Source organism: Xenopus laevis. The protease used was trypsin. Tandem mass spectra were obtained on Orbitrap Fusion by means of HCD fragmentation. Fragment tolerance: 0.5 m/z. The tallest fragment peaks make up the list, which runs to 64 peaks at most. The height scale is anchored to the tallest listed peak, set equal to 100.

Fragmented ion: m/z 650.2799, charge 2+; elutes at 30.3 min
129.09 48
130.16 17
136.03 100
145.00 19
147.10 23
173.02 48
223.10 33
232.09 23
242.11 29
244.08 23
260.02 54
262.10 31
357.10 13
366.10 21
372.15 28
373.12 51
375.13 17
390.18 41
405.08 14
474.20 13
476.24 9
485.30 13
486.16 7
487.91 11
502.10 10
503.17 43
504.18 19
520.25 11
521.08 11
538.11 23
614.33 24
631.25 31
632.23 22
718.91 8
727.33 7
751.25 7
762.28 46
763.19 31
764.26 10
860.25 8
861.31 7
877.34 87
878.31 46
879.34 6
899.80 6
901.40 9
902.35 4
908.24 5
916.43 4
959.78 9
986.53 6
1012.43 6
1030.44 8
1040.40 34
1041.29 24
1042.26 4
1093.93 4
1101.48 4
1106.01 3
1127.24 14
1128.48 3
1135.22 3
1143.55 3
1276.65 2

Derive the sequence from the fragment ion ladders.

Precursor (2+) at m/z 650.2799: neutral mass 1298.545 Da.

Start at 19.018 (water plus a proton) and follow the y series from the C-terminus:
y1 147.10: +128.08 = K/Q
y2 262.10: +115.00 = D
y3 390.18: +128.08 = K/Q
y4 503.17: +112.99 = L/I
y5 631.25: +128.08 = K/Q
y6 762.28: +131.03 = M
y7 877.34: +115.06 = D
y8 1040.40: +163.06 = Y
Last y ion to whole peptide (MH+): 259.15 = perhaps C + R, or K/Q + M (order unknown)

Beginning at a proton (1.007), read the b ions from the N-terminus:
b2 173.02: +172.01 = perhaps A + T, or D + G (order unknown)
b3 260.02: +87.00 = S
b5 538.11: +278.09 = perhaps D + Y, or F + M, or M + M(+15.99) (order unknown)

From these steps alone: [172.01]SYDM(K/Q)L(K/Q)D(K/Q). L stands for leucine or isoleucine, which have the same mass.

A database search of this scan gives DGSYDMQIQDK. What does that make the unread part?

Gap 172.01 -> DG (172.048)
The whole peptide comes to 1298.545 Da, against 1298.545 measured.

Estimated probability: 0.99
Fragment assignments: 129.09 = y(1)-H2O; 136.03 = imm Y; 145.00 = a(2); 147.10 = y(1); 173.02 = b(2); 232.09 = a(3); 242.11 = b(3)-H2O; 244.08 = y(2)-H2O; 260.02 = b(3); 262.10 = y(2); 372.15 = y(3)-H2O; 390.18 = y(3); 405.08 = b(4)-H2O; 485.30 = y(4)-H2O; 503.17 = y(4); 504.18 = y(4) isotope; 521.08 = y(8)++ or b(5)-NH3; 538.11 = b(5); 614.33 = y(5)-NH3; 631.25 = y(5); 762.28 = y(6); 860.25 = y(7)-NH3; 877.34 = y(7); 878.31 = y(7) isotope; 1040.40 = y(8); 1041.29 = y(8) isotope; 1135.22 = b(10)-H2O